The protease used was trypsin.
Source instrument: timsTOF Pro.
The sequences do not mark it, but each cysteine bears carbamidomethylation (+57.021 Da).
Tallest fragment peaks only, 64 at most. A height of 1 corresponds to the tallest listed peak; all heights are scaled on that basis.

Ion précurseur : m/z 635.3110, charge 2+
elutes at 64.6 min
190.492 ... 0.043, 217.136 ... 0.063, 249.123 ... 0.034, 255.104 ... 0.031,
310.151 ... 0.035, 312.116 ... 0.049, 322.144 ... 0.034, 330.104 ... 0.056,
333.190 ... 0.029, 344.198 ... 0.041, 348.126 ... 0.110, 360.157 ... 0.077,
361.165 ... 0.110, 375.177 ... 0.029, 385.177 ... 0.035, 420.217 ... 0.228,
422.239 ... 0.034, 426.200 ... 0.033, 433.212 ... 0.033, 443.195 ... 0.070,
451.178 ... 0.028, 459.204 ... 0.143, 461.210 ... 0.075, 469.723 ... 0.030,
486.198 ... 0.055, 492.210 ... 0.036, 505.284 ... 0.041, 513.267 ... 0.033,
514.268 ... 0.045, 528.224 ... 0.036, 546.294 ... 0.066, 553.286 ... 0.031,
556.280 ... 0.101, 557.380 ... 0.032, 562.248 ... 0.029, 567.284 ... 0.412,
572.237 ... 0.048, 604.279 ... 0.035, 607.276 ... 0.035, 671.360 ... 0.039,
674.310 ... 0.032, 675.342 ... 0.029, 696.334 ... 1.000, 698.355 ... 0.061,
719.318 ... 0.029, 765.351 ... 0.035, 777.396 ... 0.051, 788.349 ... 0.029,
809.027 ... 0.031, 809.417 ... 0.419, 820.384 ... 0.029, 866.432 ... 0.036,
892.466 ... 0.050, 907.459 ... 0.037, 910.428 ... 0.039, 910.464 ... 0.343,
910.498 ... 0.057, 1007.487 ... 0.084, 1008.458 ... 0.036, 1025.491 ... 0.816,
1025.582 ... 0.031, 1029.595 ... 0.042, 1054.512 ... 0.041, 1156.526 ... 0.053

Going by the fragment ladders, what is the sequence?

Neutral precursor mass: 1268.607 Da, from m/z 635.3110 at charge 2+.

The y ions, taken from the C-terminus, build up from water plus a proton (19.018):
y(n) 333.190: +314.172 = a gap, perhaps K + W
y(n) 420.217: +87.027 = S
y(n) 567.284: +147.067 = F
y(n) 696.334: +129.050 = E
y(n) 809.417: +113.083 = L/I
y(n) 910.464: +101.047 = T
y(n) 1025.491: +115.027 = D
y(n) 1156.526: +131.035 = M
Difference between MH+ and the last y ion: 113.09 = L/I

b ladder, starting at 1.007 for a proton, read from the N-terminus:
b(n) 360.157: +359.150 = a stretch of undetermined residues
b(n) 461.210: +101.053 = T

What the steps support is LMDTLEFS[gap 314.172]; they leave the rest open. I and L are not distinguished.

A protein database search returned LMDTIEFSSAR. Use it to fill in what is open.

Gap 314.172 -> SAR (314.170)
Its calculated mass is 1268.607 Da, and the precursor gives 1268.607.

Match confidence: 99%
Peak assignments:
ion	m/z
y6	696.334
y9	1025.491
y7	809.417
y5	567.284
y8	910.464
y4	420.217
MDT internal	348.126
b5-H2O	556.280
y9-H2O	1007.487
b3	360.157
b4	461.210
b4-H2O	443.195
a2	217.136
y10	1156.526
y8-H2O	892.466
y9-NH3	1008.458
a4	433.212
y3	333.190